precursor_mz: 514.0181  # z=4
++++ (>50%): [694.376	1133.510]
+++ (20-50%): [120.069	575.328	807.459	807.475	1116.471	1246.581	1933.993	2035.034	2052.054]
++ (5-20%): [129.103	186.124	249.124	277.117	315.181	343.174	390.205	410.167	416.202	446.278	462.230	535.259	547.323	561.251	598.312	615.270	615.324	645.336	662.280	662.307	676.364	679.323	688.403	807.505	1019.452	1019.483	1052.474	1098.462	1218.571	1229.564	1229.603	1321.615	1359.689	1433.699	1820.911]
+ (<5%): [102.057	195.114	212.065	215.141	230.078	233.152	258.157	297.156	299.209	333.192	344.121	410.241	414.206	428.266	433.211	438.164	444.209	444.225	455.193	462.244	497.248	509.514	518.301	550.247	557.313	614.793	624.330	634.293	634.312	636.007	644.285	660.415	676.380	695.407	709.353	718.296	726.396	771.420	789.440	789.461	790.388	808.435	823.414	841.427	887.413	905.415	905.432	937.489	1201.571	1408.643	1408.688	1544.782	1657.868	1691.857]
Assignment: GERAM(ox)TKDNNLLGKFELT (0.99)
Formula: C87H145N25O30S
Calculated mass: 2052.0310 Da
Matched intensity: 57%
Backbone bonds with an ion: 14 of 17
Protein match: Heat shock cognate 71 kDa protein (HSPA8, P11142)
Residues: 445-462
Protein's organism: Homo sapiens
Neutral mass: 2052.043 Da
Residues the ladder does not order: G1-R3, G13-K14
Peak labels: {"b10": 1133.510, "y6": 694.376, "b11": 1246.581, "y7": 807.459, "b17": 1933.993, "b10-NH3": 1116.471, "b16": 1820.911, "b12": 1359.689, "b11-NH3": 1229.564, "int(FE)": 277.117, "b5": 561.251, "b9": 1019.452, "b3": 343.174, "a3": 315.181, "int(FE-CO)": 249.124, "b6": 662.280, "int(FEL)": 390.205, "b17³⁺": 645.336, "int(GK)": 186.124, "b11³⁺": 416.202, "y6-H2O": 676.364, "int(LGKF)": 446.278, "b4": 414.206, "int(GKF)": 333.192, "y2": 233.152, "int(LGK)": 299.209, "y7-H2O": 789.461, "b5-CH4SO": 497.248, "b6-H2O": 644.285, "b7": 790.388, "int(DN)": 230.078, "b11-H2O²⁺": 614.793, "int(KFEL)": 518.301, "y2-H2O": 215.141, "b14": 1544.782, "b8-H2O²⁺": 444.209, "b7-CH4SO": 726.396, "precursor-H2O⁴⁺": 509.514, "b15": 1691.857, "int(DNN)": 344.121, "b8": 905.415, "b8-H2O": 887.413}

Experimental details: The sample was prepared from Homo sapiens. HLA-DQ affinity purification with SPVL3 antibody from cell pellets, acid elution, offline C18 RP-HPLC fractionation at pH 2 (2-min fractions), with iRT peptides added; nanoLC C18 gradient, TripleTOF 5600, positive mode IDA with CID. Sample details: run type: fraction series; strain: IHW09090; material: HLA-homozygous B lymphoblastoid cells; medium: RPMI with 15% fetal bovine serum and sodium pyruvate; extract: HLA-DQ-bound peptides (SPVL3 antibody affinity eluate); fraction: RP-HPLC fraction 22. The workflow contained no protease digestion step. Instrument | TripleTOF 5600.